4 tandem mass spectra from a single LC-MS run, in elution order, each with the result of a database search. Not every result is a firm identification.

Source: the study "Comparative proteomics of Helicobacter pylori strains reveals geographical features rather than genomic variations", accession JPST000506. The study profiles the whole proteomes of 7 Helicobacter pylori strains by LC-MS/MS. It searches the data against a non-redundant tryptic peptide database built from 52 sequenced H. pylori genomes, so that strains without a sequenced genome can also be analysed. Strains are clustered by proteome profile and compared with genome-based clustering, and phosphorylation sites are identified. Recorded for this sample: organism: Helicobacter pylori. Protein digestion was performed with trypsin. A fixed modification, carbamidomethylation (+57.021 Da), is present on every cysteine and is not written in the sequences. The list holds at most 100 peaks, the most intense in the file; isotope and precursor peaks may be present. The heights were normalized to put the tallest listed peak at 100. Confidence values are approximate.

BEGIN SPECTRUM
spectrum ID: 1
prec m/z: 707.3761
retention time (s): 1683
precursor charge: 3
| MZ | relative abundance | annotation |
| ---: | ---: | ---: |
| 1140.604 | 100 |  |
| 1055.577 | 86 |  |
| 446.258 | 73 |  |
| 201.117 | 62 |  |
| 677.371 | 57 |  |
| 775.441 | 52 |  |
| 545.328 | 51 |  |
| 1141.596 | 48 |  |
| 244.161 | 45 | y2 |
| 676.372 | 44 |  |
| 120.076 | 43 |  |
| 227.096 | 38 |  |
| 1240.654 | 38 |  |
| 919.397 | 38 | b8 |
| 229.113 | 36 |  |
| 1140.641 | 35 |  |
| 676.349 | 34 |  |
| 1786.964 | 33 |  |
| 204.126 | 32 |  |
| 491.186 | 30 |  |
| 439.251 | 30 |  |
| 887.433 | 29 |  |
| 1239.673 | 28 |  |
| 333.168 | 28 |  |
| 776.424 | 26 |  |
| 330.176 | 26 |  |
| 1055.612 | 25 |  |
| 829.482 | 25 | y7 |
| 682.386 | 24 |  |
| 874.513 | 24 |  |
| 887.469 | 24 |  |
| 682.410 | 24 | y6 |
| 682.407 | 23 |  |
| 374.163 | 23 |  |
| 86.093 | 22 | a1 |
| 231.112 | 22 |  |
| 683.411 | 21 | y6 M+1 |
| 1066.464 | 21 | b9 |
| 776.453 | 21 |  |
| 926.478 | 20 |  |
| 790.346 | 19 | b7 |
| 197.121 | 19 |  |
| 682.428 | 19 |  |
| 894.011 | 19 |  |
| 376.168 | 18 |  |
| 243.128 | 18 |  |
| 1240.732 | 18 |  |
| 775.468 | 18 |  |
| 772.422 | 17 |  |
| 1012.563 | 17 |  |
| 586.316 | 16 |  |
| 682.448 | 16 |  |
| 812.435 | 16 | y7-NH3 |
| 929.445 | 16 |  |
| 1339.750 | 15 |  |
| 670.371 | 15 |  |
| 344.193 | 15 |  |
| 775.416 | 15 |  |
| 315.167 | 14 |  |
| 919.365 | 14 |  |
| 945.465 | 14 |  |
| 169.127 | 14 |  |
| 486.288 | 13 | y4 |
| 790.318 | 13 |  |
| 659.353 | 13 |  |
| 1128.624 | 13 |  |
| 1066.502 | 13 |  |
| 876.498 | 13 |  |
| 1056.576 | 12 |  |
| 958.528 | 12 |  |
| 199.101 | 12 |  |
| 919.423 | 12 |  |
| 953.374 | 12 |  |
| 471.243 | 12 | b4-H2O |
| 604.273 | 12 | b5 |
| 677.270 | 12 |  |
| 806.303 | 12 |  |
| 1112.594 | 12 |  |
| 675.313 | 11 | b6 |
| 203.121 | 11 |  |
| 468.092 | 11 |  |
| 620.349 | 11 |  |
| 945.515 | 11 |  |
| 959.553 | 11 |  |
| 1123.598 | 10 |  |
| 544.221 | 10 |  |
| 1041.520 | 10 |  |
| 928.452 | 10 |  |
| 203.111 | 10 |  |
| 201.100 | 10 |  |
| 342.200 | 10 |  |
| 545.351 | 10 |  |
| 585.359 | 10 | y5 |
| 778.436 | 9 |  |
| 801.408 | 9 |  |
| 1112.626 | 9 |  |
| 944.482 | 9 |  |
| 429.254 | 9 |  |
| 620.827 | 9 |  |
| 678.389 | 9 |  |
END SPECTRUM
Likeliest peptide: LPMFDADEFPKFPVIEPK (confidence 0.80)

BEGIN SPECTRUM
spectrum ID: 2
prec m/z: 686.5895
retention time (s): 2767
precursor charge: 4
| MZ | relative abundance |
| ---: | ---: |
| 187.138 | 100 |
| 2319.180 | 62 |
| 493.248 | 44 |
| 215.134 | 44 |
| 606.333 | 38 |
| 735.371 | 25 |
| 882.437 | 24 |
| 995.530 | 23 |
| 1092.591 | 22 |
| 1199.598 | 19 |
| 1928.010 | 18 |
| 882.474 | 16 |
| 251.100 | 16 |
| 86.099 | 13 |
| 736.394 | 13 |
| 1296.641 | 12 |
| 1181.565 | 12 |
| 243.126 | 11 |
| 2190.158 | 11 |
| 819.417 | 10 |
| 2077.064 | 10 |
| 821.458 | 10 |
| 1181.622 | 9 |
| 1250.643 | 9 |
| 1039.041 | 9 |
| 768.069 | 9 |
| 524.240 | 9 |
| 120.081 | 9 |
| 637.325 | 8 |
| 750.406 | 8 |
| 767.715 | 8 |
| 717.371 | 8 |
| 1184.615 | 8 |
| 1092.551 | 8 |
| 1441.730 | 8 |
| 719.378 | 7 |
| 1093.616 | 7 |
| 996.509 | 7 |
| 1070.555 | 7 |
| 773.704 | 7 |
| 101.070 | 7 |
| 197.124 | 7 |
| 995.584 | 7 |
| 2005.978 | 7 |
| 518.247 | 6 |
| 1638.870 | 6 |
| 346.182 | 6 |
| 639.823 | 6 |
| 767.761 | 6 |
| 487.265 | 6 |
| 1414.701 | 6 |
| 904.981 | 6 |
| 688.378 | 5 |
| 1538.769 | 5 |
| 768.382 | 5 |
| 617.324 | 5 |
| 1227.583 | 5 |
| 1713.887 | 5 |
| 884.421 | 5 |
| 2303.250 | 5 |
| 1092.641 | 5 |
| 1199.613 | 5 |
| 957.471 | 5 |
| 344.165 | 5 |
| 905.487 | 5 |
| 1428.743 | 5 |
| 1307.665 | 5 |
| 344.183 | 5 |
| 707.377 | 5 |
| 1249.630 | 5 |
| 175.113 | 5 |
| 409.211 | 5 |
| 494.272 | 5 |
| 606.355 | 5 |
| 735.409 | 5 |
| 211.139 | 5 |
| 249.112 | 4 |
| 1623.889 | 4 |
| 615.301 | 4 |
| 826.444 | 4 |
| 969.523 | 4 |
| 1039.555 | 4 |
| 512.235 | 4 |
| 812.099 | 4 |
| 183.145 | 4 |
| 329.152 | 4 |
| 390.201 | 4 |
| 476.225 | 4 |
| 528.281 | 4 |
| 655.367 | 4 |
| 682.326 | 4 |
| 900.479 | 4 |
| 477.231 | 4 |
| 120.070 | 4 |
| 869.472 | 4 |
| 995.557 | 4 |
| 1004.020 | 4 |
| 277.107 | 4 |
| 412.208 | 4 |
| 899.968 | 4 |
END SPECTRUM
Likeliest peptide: no reliable match

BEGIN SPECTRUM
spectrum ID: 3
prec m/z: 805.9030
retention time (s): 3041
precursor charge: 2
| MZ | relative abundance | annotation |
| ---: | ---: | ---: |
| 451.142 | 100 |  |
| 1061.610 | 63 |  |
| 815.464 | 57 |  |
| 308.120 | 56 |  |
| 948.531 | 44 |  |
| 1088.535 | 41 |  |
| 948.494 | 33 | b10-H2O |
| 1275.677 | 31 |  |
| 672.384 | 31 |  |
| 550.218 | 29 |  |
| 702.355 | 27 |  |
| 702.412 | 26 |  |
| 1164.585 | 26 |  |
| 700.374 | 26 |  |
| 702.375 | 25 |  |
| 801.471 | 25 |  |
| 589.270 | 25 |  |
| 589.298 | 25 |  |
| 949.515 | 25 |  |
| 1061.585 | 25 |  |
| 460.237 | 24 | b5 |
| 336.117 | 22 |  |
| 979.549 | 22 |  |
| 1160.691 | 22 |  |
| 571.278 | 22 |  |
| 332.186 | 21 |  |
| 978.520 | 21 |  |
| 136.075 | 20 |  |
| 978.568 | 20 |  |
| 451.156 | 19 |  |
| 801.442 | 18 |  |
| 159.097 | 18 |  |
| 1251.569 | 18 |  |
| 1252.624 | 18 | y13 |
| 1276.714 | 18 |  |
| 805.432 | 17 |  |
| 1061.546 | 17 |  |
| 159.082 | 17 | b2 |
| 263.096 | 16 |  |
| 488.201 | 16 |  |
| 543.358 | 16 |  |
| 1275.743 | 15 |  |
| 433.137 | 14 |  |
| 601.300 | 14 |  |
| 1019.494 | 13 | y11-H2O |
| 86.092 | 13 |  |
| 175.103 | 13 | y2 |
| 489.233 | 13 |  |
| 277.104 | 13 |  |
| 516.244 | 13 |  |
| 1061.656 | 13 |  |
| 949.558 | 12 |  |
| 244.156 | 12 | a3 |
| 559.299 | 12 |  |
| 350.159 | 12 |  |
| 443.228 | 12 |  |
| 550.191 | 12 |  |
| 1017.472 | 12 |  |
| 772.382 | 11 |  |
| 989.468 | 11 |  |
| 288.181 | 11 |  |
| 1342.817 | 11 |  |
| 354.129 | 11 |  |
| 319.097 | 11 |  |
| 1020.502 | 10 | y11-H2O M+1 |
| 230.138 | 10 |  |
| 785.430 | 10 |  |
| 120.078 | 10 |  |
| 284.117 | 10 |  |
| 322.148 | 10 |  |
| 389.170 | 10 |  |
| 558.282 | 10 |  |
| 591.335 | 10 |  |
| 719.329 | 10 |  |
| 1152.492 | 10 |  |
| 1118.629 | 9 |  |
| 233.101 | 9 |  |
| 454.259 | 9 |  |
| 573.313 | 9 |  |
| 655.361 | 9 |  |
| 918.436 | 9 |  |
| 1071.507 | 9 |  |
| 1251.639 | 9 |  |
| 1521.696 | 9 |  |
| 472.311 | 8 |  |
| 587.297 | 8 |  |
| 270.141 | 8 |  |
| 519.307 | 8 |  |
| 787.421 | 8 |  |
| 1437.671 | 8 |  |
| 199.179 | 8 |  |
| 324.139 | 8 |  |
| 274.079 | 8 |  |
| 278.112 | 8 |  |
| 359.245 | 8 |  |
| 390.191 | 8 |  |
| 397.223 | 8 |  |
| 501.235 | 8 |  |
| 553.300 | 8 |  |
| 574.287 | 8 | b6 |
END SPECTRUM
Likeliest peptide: ASLSTNAAHLNIGEGGV (confidence 0.75)
Further peaks fit a co-eluting peptide: VPDGFAITSEAYWYLLEQGGAK (3+), giving 332.186 y4 | 516.244 b5 | 589.298 y6 | 702.375 y7 | 815.464 y8 | 978.520 y9 | 1017.472 b10 | 1088.535 b11 | 1164.585 y10 | 1251.569 b12 | 1437.671 b13

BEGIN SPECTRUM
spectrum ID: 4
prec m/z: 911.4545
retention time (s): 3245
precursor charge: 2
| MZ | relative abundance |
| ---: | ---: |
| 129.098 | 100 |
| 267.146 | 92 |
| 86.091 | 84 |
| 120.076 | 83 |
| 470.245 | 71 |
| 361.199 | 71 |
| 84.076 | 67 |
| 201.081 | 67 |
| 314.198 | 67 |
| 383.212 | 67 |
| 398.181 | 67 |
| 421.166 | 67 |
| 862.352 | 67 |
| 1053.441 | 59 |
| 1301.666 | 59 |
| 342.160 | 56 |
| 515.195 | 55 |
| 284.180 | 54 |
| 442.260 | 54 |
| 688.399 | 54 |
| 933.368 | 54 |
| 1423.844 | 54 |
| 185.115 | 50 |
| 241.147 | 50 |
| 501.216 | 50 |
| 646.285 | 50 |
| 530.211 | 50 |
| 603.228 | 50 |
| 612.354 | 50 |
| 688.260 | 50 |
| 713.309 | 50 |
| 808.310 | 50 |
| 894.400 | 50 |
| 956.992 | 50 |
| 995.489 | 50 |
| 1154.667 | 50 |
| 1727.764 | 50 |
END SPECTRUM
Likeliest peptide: unassigned